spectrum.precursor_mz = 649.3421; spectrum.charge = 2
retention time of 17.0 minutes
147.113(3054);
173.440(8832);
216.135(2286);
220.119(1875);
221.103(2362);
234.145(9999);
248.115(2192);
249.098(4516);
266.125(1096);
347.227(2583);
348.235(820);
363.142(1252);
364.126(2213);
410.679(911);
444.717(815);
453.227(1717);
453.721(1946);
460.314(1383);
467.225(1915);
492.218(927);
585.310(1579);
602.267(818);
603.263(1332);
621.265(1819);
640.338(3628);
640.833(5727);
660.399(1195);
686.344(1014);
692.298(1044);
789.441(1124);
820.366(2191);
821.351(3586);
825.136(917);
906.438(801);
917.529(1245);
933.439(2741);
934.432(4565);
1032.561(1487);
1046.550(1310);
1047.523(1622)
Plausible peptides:
- QHDKEAEIISK | high, 99%
Modified residues: none | Precursor mass error: +1.7 ppm | Share of listed intensity explained: 73% | Cleavages seen: 9 of 10 | Protein match: Protein translocase subunit SecA 2 (secA2, Q183M9) | Residues: 462-472 | Organism: Clostridioides difficile | Precursor neutral mass: 1296.670 Da | Residues whose order the peaks leave open: A6-E7
Identified fragments:
  147.113 y1+
  234.145 y2+
  347.227 y3+
  460.314 y4+
  660.399 y6+
  789.441 y7+
  917.529 y8+
  1032.561 y9+
  585.310 y10++
  266.125 b2+
  216.135 y2-H2O+
  248.115 b2-H2O+
  249.098 b2-NH3+
  363.142 b3-H2O+
  364.126 b3-NH3+
  492.218 b4-NH3+
  621.265 b5-NH3+
  692.298 b6-NH3+
  820.366 b7-H2O+
  821.351 b7-NH3+
  410.679 b7-H2O++
  933.439 b8-H2O+
  934.432 b8-NH3+
  467.225 b8-H2O++
  1047.523 b9-NH3+
  640.338 precursor-H2O++
  640.833 precursor-NH3++

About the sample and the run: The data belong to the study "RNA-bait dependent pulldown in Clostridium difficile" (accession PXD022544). Sample origin: Clostridioides difficile 630. Sample details: strain: 630; material: cell lysate; extract: RNA-bait pull-down eluate (streptavidin beads). The proteins underwent trypsin digestion. How were the spectra acquired? On Orbitrap Fusion, using HCD.